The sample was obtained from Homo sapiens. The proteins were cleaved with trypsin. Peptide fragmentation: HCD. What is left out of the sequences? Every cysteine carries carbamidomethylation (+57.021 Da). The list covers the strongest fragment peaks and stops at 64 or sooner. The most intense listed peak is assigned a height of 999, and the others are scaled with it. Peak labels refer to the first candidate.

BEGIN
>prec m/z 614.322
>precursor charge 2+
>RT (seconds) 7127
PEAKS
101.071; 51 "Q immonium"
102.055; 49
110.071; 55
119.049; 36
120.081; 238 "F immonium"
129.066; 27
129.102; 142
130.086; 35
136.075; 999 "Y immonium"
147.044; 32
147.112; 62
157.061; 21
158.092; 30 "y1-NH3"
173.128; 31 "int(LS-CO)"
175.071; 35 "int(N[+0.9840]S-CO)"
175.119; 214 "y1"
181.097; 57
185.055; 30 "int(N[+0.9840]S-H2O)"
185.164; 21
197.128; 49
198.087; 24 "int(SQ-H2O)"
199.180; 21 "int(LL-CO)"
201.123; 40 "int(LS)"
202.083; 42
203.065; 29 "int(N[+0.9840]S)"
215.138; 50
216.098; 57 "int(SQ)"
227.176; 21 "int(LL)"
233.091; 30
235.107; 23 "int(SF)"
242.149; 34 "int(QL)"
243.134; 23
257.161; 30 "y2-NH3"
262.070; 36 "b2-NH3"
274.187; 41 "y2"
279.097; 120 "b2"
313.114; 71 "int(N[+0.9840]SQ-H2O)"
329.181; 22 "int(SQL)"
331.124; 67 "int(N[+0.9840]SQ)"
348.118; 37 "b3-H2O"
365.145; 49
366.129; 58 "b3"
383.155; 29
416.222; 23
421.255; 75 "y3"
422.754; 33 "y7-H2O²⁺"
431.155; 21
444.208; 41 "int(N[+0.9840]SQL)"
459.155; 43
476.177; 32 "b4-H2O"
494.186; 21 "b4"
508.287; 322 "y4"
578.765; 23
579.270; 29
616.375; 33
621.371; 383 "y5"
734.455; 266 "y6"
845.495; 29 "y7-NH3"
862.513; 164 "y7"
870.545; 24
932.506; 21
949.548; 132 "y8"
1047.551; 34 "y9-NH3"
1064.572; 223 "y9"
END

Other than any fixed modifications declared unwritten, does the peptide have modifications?
Yes; deamidation on N2.

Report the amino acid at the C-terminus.
Arginine, written R.

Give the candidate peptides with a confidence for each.
YN[+0.9840]SQLLSFVR
Confidence: 0.99

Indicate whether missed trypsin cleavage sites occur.
Count: 0.

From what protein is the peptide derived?
Transferrin receptor protein 1 (TFRC, P02786), residues 614 to 623.

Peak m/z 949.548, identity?
m/z 949.548 is identified as y8, representing the last 8 residues (SQLLSFVR), charge 1+.